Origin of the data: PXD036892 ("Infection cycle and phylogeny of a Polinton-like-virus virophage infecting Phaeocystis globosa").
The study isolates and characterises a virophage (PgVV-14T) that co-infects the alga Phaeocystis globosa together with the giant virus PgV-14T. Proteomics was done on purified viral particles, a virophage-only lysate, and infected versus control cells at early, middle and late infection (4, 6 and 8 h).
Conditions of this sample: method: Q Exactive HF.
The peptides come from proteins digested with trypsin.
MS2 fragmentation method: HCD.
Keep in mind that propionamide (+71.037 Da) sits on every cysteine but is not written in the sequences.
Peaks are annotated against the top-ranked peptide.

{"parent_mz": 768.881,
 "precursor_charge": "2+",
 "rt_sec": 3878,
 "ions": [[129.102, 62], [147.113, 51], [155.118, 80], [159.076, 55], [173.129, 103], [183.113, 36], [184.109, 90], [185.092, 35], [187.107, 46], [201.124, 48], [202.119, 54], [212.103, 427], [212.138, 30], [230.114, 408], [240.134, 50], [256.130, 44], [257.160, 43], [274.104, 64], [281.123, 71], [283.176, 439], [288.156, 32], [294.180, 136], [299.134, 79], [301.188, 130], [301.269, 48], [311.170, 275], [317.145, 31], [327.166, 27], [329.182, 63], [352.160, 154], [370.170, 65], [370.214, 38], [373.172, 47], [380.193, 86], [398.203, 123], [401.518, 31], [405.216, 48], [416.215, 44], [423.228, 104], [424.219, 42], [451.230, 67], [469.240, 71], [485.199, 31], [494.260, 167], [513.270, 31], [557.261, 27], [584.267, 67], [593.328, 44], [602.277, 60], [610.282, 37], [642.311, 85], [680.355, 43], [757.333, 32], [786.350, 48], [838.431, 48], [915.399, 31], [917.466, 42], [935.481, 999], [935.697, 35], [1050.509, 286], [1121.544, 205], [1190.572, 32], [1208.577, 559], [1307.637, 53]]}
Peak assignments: 147.113 is y1, 294.180 is y2, 494.260 is y4, 593.328 is y5, 680.355 is y6, 935.481 is y9, 1050.509 is y10, 1121.544 is y11, 1208.577 is y12, 1307.637 is y13, 230.114 is b3, 329.182 is b4, 416.215 is b5, 602.277 is b7, 129.102 is y1-H2O, 405.216 is y3-H2O, 917.466 is y9-H2O, 1190.572 is y12-H2O, 212.103 is b3-H2O, 311.170 is b4-H2O, 398.203 is b5-H2O, 469.240 is b6-H2O, 584.267 is b7-H2O, 202.119 is a3, 301.188 is a4, 159.076 is internal GT, 173.129 is internal TV-CO, 183.113 is internal TV-H2O, 185.092 is internal P[+15.9949]A, 187.107 is internal VS, 201.124 is internal TV, 256.130 is internal P[+15.9949]AA, 274.104 is internal SAD, 288.156 is internal TVS, 373.172 is internal VSAD, 513.270 is internal P[+15.9949]AASVA
Leading candidate: AGTVSADP[+15.9949]AASVAEFK
Confidence: 50%
Measured neutral mass: 1535.747 Da